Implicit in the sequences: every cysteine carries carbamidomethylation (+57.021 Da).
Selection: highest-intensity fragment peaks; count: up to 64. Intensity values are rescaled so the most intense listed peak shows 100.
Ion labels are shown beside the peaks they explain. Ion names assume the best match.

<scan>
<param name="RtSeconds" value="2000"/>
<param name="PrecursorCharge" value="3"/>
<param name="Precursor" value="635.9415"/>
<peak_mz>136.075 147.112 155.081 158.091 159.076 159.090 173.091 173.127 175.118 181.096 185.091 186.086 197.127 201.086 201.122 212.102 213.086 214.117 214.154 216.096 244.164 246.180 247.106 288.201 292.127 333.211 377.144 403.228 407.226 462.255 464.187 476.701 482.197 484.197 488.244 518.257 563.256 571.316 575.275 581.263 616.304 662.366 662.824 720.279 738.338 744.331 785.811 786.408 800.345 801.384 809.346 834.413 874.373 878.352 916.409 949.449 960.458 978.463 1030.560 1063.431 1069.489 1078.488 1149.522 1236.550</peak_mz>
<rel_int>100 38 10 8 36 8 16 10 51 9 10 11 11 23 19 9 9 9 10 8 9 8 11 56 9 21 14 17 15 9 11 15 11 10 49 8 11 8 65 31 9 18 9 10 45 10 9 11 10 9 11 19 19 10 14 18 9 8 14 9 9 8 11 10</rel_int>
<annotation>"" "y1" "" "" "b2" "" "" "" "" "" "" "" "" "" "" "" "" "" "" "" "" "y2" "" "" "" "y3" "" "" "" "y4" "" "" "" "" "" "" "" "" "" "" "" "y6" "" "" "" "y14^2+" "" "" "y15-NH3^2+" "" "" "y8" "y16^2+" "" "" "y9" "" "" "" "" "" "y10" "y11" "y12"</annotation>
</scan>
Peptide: SAMENHSAEDGDSLESVK
Assignment confidence: near certain, 99%
Chemical formula: C75H120N22O34S
Mass error: -1.6 ppm
Share of listed intensity explained: 21%
Bonds covered: 12 of 17
Protein match: Golgin A4 (GOLGA4, A0A671YR02)
Location: 1740-1757
Organism: Sparus aurata
Neutral mass: 1904.803 Da
Termini: one end was not made by the enzyme

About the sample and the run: The biological source of the sample is Sparus aurata. Conditions of this sample: material: skin mucus; treatment: hypoxia. Proteins were digested with trypsin. Acquisition instrument: Q Exactive.